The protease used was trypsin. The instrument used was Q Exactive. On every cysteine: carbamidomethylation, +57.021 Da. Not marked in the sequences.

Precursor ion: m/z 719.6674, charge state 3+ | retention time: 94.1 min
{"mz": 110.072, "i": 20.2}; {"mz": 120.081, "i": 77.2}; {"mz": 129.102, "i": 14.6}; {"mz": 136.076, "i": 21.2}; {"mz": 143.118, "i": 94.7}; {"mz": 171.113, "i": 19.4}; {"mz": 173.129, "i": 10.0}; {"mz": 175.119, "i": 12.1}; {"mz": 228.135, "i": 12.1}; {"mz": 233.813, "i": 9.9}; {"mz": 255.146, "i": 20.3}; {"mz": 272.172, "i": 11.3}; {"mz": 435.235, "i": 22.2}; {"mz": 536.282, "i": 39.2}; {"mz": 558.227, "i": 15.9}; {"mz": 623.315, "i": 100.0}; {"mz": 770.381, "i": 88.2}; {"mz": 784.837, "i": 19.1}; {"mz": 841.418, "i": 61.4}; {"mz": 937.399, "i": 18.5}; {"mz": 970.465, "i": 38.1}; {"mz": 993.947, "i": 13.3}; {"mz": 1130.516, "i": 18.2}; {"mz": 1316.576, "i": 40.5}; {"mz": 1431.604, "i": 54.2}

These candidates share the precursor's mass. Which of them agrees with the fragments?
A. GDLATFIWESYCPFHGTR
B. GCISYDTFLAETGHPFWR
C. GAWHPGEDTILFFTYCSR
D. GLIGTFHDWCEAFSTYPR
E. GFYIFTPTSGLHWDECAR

Option D.

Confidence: 99%
Matched peaks: 623.315 y5, 143.118 a2, 770.381 y6, 120.081 imm F, 841.418 b8, 1431.604 y11, 1316.576 b11, 536.282 y4, 970.465 y8, 435.235 y3, 136.076 imm Y, 255.146 y2-NH3, 110.072 imm H, 171.113 b2, 784.837 y12(2+), 937.399 y15(2+), 993.947 y16(2+), 175.119 y1, 272.172 y2